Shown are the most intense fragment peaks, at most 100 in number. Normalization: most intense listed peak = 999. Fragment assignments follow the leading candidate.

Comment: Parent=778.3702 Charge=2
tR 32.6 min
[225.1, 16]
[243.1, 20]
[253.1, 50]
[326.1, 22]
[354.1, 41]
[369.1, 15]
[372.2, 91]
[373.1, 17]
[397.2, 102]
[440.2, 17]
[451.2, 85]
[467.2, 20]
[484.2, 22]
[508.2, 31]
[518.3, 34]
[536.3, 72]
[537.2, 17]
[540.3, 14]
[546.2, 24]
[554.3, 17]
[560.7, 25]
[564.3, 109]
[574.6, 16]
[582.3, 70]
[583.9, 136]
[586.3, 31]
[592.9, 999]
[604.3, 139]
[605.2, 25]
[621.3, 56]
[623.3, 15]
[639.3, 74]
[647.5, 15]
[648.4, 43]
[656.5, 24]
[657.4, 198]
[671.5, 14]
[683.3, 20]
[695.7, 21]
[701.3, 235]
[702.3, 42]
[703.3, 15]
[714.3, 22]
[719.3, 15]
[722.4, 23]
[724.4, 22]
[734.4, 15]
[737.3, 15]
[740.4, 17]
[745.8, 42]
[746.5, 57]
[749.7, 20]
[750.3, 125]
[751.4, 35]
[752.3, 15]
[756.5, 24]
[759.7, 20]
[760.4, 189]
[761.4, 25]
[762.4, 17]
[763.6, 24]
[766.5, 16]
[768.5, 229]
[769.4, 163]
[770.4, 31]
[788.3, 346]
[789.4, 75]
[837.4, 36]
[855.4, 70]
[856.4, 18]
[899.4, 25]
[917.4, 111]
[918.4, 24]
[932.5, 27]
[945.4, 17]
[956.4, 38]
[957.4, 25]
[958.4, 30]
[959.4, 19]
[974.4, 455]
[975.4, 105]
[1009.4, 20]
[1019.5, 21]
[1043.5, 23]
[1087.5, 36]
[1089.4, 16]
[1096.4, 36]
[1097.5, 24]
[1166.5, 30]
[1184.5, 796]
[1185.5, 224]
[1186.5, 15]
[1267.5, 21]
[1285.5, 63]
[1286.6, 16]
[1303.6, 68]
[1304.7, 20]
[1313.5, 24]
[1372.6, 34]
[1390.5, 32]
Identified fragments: 253.1 -> y2, 467.2 -> y4, 604.3 -> y5, 701.3 -> y6, 788.3 -> y7, 917.4 -> y8, 974.4 -> y9, 1087.5 -> y10, 1184.5 -> y11, 592.9 -> y11(2+), 1313.5 -> y12, 657.4 -> y12(2+), 243.1 -> b2, 372.2 -> b3, 582.3 -> b5, 639.3 -> b6, 768.5 -> b7, 855.4 -> b8, 1303.6 -> b12, 1390.5 -> b13, 586.3 -> y5-H2O, 683.3 -> y6-H2O, 899.4 -> y8-H2O, 956.4 -> y9-H2O, 1166.5 -> y11-H2O, 583.9 -> y11-H2O(2+), 354.1 -> b3-H2O, 451.2 -> b4-H2O, 564.3 -> b5-H2O, 621.3 -> b6-H2O, 750.3 -> b7-H2O, 837.4 -> b8-H2O, 1372.6 -> b13-H2O, 373.1 -> b3 isotope, 605.2 -> y5 isotope, 702.3 -> y6 isotope, 751.4 -> b7-H2O isotope, 789.4 -> y7 isotope, 856.4 -> b8 isotope, 918.4 -> y8 isotope, 957.4 -> y9-H2O isotope, 975.4 -> y9 isotope, 1185.5 -> y11 isotope, 1304.7 -> b12 isotope
Rank 1: ELEPLGESPHTLSM[Oxidation]
Conf.: high, 99%
Modified residues: oxidation on M14
Theoretical neutral mass: 1554.7236 Da
Explained intensity: 76%
Cleavages seen: 11 of 13
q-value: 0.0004
Neutral mass: 1554.726 Da

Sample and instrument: Recorded for this sample: run type: standard; material: synthetic tryptic peptide pool. Acquisition: CID on Orbitrap Fusion ETD. Expect fragment mass errors of up to 0.5 m/z. Origin: chemical peptide synthesis.